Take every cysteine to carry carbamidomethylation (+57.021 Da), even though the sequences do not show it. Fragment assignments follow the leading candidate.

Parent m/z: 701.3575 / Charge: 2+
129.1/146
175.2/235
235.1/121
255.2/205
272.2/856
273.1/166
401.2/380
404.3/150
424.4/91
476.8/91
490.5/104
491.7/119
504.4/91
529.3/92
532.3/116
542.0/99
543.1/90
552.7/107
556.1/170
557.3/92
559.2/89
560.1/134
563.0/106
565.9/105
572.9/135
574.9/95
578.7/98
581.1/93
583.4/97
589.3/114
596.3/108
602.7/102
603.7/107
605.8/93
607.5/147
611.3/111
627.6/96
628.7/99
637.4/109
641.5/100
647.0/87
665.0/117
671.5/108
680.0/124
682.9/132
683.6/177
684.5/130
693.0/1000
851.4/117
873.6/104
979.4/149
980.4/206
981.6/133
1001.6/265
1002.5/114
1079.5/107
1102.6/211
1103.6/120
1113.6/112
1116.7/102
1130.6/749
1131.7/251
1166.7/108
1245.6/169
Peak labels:
175.2	y1 +R
272.2	y2 +P
559.2	y5 +TGE
873.6	y8 +SQV
1116.7	y10 +DK
1245.6	y11 +E
529.3	b4
1130.6	b10
255.2	y2-NH3
1113.6	b10-NH3
129.1	a1
401.2	b3 or y3
1001.6	y9 or b9
1131.7	b10 iso1
Best match: REDKSQVTGEPR - 99%
Matched intensity: 36%
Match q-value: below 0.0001
Observed mass: 1400.700 Da
Order taken from the database: D3-K4, S5-V7, T8-E10

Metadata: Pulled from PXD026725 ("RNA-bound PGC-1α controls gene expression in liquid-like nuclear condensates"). The sample was obtained from Mus musculus. For digestion, trypsin was used. Fragment tolerance: 0.5 m/z.